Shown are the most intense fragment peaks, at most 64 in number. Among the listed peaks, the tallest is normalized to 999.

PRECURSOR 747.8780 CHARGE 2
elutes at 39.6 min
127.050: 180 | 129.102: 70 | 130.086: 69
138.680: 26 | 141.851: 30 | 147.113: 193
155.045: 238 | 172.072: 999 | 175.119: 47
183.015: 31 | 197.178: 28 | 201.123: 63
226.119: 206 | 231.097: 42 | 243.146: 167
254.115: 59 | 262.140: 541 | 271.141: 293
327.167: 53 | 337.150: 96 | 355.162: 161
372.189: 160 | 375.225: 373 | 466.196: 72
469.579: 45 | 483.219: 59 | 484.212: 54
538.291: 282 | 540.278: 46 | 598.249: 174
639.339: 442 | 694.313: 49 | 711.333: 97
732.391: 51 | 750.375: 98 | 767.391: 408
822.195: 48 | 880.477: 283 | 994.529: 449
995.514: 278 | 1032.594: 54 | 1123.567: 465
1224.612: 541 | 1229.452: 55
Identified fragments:
129.102 → y1-H2O
130.086 → y1-NH3
147.113 → y1
155.045 → b2-NH3
172.072 → b2
201.123 → internal-VT
231.097 → internal-TE
243.146 → a3
254.115 → b3-NH3
262.140 → y2
271.141 → b3
355.162 → b4-NH3
372.189 → b4
375.225 → y3
483.219 → b5-H2O
484.212 → b5-NH3
538.291 → y4
598.249 → b6-NH3
639.339 → y5
711.333 → b7-NH3
750.375 → y6-NH3
767.391 → y6
880.477 → y7
994.529 → y8
1123.567 → y9
1224.612 → y10
Top candidate: GNVTENLQTYIDK
Confidence in the match: 0.99
Close rivals: none
Modified residues: none
Monoisotopic mass: 1493.7362 Da
Measured neutral mass: 1493.741 Da
Order not shown by the fragments: G1-N2

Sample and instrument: Organism(s): Homo sapiens. Frag. method: HCD.